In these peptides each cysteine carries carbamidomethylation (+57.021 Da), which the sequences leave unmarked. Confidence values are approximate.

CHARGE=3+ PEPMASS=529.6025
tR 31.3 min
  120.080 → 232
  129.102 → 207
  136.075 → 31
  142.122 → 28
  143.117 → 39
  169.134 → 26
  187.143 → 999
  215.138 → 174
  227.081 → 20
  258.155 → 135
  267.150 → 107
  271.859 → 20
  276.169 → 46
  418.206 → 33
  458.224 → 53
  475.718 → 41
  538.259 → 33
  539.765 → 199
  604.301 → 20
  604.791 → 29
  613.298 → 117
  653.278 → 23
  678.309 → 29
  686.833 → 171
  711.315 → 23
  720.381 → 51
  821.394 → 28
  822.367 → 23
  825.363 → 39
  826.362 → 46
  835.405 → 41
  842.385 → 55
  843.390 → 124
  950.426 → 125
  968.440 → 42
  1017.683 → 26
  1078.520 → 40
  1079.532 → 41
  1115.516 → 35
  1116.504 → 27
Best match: unassigned

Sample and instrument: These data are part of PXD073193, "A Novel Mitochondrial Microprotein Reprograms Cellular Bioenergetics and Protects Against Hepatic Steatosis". Source organism: Homo sapiens. Sample details: extract: immunoprecipitate, in-gel tryptic digest. Protease used: trypsin. Instrument: Orbitrap Exploris 480; fragmentation: HCD.